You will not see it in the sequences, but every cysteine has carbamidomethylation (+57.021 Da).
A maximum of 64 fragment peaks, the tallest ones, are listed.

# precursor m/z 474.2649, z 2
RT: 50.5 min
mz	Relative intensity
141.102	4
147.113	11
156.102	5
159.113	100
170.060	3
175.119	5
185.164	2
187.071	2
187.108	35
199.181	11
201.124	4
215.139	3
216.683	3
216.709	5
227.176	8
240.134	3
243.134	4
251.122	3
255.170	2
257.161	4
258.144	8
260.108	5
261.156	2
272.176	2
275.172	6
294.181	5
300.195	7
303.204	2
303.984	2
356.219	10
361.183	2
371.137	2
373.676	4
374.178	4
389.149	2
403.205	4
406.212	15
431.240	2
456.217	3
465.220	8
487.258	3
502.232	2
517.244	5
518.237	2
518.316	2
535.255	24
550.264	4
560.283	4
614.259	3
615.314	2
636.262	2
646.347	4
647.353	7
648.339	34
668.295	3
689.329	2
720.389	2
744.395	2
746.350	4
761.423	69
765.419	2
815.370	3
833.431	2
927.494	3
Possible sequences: {"SVLLEMQK": 0.99}
Molecular formula: C41H74N10O13S
Theoretical neutral mass: 946.5158 Da
Mass error: -0.5 ppm
Intensity explained: 74%
Bond coverage: 6 of 7
Measured neutral mass: 946.515 Da
What each peak is: 147.113 [y1]; 159.113 [a2]; 187.108 [b2]; 199.181 [int. LL-CO]; 215.139 [int. LE-CO]; 227.176 [int. LL]; 243.134 [int. LE]; 257.161 [y2-H2O]; 258.144 [y2-NH3]; 260.108 [int. MQ]; 275.172 [y2]; 300.195 [b3]; 356.219 [int. LLE]; 371.137 [int. EMQ-H2O]; 389.149 [int. EMQ]; 406.212 [y3]; 487.258 [int. LLEM]; 502.232 [int. LEMQ]; 517.244 [y4-H2O]; 535.255 [y4]; 648.339 [y5]; 744.395 [y6-NH3]; 761.423 [y6]

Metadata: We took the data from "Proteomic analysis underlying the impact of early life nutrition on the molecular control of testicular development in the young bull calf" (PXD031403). This sample is of Bos taurus origin. Recorded for this sample: material: testes parenchyma. The proteins had been digested by trypsin. Recorded with HCD fragmentation (instrument: Q Exactive).